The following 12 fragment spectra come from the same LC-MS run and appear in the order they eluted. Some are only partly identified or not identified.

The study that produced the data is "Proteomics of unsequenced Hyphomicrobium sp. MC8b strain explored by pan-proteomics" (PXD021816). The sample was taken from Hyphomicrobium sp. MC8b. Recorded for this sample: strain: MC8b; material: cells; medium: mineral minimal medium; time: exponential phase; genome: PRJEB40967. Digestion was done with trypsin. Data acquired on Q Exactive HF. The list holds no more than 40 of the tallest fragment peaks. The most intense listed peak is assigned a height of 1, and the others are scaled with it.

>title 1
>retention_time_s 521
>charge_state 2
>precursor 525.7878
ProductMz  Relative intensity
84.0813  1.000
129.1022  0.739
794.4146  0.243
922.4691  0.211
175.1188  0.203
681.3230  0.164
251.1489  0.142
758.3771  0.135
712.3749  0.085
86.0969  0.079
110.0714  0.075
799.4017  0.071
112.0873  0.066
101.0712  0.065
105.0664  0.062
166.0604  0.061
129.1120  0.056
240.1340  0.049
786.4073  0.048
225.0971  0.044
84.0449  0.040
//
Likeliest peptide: KQINQYTR
Confidence: strong, 95%
Formula: C45H75N15O14
Error: -0.7 ppm
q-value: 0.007
What each peak is:
* 175.1188 = y1
* 681.3230 = y5
* 794.4146 = y6
* 922.4691 = y7
* 240.1340 = b2-NH3
* 758.3771 = b6-NH3
* 84.0449 = Imm-Q-NH3
* 84.0813 = Imm-K-NH3
* 86.0969 = Imm-L/I
* 101.0712 = Imm-Q
* 112.0873 = Imm-R-NH3
* 129.1120 = Imm-R

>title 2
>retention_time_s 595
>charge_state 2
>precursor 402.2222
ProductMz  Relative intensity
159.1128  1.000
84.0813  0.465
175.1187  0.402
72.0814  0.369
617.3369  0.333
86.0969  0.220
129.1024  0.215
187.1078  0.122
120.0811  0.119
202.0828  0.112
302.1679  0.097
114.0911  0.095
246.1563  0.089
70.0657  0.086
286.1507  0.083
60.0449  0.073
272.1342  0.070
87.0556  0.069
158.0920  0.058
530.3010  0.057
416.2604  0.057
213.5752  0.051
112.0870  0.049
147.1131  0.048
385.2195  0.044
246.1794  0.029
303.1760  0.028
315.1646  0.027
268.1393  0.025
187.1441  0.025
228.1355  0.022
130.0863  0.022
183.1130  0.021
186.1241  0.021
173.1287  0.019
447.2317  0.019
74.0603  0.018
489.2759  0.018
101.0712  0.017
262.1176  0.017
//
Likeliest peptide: SVSNIQR
Confidence: strong, 85%
Formula: C32H58N12O12
Error: +0.2 ppm
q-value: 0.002
Protein: Isoquinoline 1-oxidoreductase, beta subunit (SAMN04488557_2727, A0A1I7NQ50)
Protein positions: 553-559
What each peak is:
* 175.1187 = y1
* 303.1760 = y2
* 416.2604 = y3
* 530.3010 = y4
* 617.3369 = y5
* 187.1078 = b2
* 158.0920 = y1-NH3
* 286.1507 = y2-NH3
* 60.0449 = a1
* 159.1128 = a2
* 202.0828 = internal SN
* 228.1355 = internal NI
* 315.1646 = internal SNI
* 72.0814 = Imm-V
* 86.0969 = Imm-L/I
* 87.0556 = Imm-N
* 101.0712 = Imm-Q
* 112.0870 = Imm-R-NH3

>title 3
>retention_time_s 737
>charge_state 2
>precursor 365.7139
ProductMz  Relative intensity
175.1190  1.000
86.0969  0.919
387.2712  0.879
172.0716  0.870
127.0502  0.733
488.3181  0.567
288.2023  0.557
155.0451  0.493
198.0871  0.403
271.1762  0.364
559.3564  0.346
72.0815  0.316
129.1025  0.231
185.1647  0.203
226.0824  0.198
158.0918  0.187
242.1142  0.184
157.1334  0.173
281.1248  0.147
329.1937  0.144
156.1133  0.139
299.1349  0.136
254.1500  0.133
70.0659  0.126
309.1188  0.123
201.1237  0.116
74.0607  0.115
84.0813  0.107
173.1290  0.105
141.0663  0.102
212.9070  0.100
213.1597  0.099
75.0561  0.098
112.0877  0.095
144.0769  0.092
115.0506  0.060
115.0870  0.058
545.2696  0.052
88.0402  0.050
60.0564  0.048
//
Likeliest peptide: GNATVIR
Confidence: strong, 90%
Formula: C30H55N11O10
Error: -0.1 ppm
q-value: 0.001
Protein: Elongation factor G (fusA, N0B7G1)
Protein positions: 642-648
What each peak is:
* 175.1190 = y1
* 288.2023 = y2
* 387.2712 = y3
* 488.3181 = y4
* 559.3564 = y5
* 172.0716 = b2
* 158.0918 = y1-NH3
* 271.1762 = y2-NH3
* 155.0451 = b2-NH3
* 226.0824 = b3-NH3
* 144.0769 = a2
* 173.1290 = internal TV-CO
* 185.1647 = internal VI-CO
* 201.1237 = internal TV
* 213.1597 = internal VI
* 72.0815 = Imm-V
* 74.0607 = Imm-T
* 86.0969 = Imm-L/I
* 112.0877 = Imm-R-NH3

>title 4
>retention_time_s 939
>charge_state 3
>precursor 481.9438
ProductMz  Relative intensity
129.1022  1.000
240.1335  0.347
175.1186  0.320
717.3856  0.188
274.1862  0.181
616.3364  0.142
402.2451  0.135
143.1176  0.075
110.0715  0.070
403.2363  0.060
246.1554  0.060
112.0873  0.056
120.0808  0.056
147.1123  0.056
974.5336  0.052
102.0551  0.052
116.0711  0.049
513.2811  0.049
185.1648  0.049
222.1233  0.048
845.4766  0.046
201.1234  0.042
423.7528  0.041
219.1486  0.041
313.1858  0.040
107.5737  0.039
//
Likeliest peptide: EKIVEKTNVEVR
Confidence: very strong, 98%
Formula: C62H110N18O21
Error: +0.2 ppm
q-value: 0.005
What each peak is:
* 175.1186 = y1
* 274.1862 = y2
* 403.2363 = y3
* 616.3364 = y5
* 717.3856 = y6
* 845.4766 = y7
* 974.5336 = y8
* 240.1335 = b2-H2O
* 102.0551 = a1
* 112.0873 = Imm-R-NH3

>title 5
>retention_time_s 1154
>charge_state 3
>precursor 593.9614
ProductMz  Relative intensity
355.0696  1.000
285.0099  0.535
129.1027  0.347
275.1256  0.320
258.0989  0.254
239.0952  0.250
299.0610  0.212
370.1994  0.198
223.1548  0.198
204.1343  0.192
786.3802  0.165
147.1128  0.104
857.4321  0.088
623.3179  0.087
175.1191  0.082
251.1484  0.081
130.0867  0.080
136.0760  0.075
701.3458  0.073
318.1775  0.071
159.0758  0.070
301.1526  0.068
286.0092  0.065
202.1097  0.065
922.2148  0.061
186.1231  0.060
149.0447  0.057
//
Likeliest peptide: HHLQANVGHYGTFNGK
Confidence: very strong, 99%
Formula: C79H114N26O22
Error: +1.3 ppm
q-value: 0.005
Protein: Polyhydroxyalkanoate depolymerase, intracellular (SAMN04488557_2625, A0A1I7NLV9)
Protein positions: 371-386
What each peak is:
* 147.1128 = y1
* 204.1343 = y2
* 318.1775 = y3
* 623.3179 = y6
* 786.3802 = y7
* 275.1256 = b2
* 701.3458 = b6
* 857.4321 = b8
* 129.1027 = y1-H2O
* 130.0867 = y1-NH3
* 186.1231 = y2-H2O
* 301.1526 = y3-NH3
* 370.1994 = b3-H2O
* 136.0760 = Imm-Y

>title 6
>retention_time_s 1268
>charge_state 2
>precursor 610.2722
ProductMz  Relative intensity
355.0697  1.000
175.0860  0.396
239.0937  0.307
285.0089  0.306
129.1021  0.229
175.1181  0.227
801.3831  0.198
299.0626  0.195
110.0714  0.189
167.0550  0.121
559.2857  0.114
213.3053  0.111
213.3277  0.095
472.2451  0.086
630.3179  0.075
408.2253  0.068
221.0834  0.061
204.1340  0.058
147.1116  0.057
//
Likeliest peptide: unassigned

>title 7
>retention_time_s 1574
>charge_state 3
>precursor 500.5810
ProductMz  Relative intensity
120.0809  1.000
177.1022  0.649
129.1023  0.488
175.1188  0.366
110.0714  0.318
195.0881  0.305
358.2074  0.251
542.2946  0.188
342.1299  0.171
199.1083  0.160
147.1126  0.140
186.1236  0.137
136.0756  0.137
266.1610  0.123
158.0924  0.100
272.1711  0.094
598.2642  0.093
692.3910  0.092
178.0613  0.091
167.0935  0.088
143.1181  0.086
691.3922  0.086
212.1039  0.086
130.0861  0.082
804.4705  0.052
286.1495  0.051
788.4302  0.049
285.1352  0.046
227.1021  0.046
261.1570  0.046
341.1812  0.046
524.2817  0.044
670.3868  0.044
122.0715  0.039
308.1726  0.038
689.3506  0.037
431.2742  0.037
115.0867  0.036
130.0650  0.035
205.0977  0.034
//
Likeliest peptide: GFPEDFHKPSPNK
Confidence: strong, 95%
Formula: C69H98N18O20
Error: +0.5 ppm
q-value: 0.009
Protein: Formate dehydrogenase beta subunit (SAMN04488557_0829, A0A1I7MZG5)
Protein positions: 502-514
What each peak is:
* 147.1126 = y1
* 261.1570 = y2
* 358.2074 = y3
* 542.2946 = y5
* 670.3868 = y6
* 205.0977 = b2
* 129.1023 = y1-H2O
* 130.0861 = y1-NH3
* 341.1812 = y3-NH3
* 524.2817 = y5-H2O
* 177.1022 = a2
* 199.1083 = internal PE-CO
* 212.1039 = internal PN
* 227.1021 = internal PE
* 266.1610 = internal HK
* 285.1352 = internal FH
* 342.1299 = internal PED
* 110.0714 = Imm-H
* 120.0809 = Imm-F

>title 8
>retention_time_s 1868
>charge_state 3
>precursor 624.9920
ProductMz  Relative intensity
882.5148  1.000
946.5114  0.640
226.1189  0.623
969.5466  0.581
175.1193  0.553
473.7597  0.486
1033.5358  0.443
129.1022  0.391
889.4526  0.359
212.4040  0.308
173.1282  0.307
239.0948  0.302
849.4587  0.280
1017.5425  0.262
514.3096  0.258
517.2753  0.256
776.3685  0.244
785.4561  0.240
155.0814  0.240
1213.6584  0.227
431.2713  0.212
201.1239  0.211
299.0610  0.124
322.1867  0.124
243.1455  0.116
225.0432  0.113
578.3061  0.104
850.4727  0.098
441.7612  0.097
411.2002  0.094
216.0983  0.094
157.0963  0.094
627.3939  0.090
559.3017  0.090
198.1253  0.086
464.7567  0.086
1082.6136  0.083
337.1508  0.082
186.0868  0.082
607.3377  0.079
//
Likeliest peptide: VTC(cam)EGLPVKLTSHEFR
Confidence: strong, 95%
Formula: C82H133N23O25S
Error: -1.2 ppm
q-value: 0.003
Protein: Two component transcriptional regulator, winged helix family (SAMN04488557_4206, A0A1I7NX07)
Protein positions: 141-156
What each peak is:
* 175.1193 = y1
* 322.1867 = y2
* 226.1189 = y3++
* 776.3685 = y6
* 889.4526 = y7
* 1017.5425 = y8
* 1213.6584 = y10
* 607.3377 = y10++
* 201.1239 = b2
* 173.1282 = a2

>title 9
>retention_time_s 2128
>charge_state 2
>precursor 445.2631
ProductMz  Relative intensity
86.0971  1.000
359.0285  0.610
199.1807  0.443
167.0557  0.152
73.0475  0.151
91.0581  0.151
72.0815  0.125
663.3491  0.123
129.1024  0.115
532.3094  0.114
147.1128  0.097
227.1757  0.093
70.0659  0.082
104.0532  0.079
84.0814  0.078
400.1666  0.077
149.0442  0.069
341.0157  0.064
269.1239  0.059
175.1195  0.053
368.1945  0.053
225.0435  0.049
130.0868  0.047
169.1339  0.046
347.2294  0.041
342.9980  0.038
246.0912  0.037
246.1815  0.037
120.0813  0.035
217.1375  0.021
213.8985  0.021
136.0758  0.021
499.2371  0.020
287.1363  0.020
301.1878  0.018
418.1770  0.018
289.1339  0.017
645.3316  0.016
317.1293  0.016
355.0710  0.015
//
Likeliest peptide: no reliable match

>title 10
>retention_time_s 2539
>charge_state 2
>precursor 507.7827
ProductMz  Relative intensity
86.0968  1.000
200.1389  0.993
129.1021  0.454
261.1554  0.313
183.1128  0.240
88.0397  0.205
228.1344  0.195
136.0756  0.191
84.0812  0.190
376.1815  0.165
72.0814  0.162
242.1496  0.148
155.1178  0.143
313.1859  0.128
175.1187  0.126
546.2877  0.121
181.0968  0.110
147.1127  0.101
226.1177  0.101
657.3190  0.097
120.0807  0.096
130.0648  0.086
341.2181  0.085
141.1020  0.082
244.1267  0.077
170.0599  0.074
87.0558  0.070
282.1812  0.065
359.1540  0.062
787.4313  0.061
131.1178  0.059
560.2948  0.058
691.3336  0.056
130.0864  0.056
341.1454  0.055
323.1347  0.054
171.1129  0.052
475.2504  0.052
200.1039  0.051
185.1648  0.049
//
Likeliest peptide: NIIQELER
Confidence: weak, 40%
What each peak is:
* 175.1187 = y1
* 546.2877 = y4
* 787.4313 = y6
* 228.1344 = b2
* 341.2181 = b3
* 657.3190 = y5-NH3
* 87.0558 = a1
* 200.1389 = a2
* 242.1496 = internal IQ
* 86.0968 = Imm-L/I

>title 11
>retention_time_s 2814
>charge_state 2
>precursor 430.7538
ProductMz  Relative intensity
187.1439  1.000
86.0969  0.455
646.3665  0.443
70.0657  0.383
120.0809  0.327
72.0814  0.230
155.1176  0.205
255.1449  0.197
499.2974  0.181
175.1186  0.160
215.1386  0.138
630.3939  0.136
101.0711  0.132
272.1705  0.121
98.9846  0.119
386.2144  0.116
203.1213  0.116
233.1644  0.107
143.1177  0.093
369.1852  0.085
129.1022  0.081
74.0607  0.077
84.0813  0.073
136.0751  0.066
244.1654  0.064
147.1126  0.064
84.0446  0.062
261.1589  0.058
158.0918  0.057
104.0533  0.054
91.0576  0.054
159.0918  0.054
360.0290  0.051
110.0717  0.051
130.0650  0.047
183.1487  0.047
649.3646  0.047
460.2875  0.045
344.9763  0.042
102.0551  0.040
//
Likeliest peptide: TIVFQPR
Confidence: very weak, 25%
What each peak is:
* 175.1186 = y1
* 272.1705 = y2
* 646.3665 = y5
* 215.1386 = b2
* 158.0918 = y1-NH3
* 255.1449 = y2-NH3
* 74.0607 = a1
* 187.1439 = a2
* 70.0657 = Imm-P
* 72.0814 = Imm-V
* 84.0446 = Imm-Q-NH3
* 86.0969 = Imm-L/I
* 101.0711 = Imm-Q
* 120.0809 = Imm-F

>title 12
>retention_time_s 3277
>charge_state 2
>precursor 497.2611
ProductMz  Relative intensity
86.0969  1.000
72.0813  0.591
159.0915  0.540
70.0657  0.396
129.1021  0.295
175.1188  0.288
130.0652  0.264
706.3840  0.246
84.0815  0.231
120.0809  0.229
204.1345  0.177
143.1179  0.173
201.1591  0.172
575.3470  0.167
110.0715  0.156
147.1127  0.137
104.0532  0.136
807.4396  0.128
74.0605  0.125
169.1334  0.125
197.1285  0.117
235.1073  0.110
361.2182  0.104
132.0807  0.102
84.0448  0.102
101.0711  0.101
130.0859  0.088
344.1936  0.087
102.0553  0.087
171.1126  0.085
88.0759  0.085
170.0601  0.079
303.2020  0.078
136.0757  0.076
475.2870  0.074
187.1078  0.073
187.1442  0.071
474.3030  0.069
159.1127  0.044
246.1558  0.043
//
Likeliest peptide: not identified